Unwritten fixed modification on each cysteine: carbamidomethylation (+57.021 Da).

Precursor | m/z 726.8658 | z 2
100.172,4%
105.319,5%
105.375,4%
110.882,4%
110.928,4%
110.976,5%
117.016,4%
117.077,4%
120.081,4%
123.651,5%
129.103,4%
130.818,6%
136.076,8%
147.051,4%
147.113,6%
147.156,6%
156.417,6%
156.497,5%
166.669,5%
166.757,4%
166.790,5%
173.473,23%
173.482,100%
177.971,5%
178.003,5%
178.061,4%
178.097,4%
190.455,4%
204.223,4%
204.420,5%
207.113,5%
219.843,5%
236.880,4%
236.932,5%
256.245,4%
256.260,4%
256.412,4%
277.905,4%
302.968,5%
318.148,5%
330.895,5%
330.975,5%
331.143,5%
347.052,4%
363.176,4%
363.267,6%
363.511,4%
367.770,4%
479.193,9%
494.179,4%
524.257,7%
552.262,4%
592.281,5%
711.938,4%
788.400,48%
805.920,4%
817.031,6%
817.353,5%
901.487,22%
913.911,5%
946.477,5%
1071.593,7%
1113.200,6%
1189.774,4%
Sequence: YAM[Oxidation]GLLPVIGCDK
Est. probability: 99%
Runners-up: n/a
PTMs: oxidation on M3; Molecular formula: C64H105N15O19S2; Monoisotopic mass: 1451.7153 Da; Mass error: +1.2 ppm; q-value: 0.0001; Taxon: Nitratidesulfovibrio vulgaris; Observed mass: 1451.717 Da; Residues the ladder does not order: Y1-M3, G4-L5, P7-V8, G10-D12
Annotated peaks: 129.103: y1-H2O, 136.076: Imm-Y, 147.113: y1, 207.113: a2, 318.148: b3-CH4SO, 331.143: internal-IGC, 479.193: y4, 592.281: y5, 788.400: y7, 901.487: y8, 1071.593: y10

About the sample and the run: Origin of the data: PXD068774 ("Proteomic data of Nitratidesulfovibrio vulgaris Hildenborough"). Species of origin: Nitratidesulfovibrio vulgaris str. Hildenborough. The study examines how the sulfonamide antibiotic sulfamethoxazole (SMX) affects the physiology and proteome of the sulfate-reducing bacterium Nitratidesulfovibrio vulgaris Hildenborough, which transforms SMX anaerobically. Triplicate cultures grown on hydrogen plus acetate with sulfate, with or without 100 µM SMX, and SMX cultures grown with lactate and sulfate were harvested in stationary phase for label-free shotgun proteomics. The sample: strain: Hildenborough DSM 644; material: whole cell pellet; treatment: no sulfamethoxazole; dose: 0 µM; medium: hydrogen, acetate, sulfate; time: day 31, late stationary phase; extract: tryptic digest of crude extract. Proteolytic enzyme: trypsin. MS instrument: Orbitrap Fusion | fragmentation: HCD.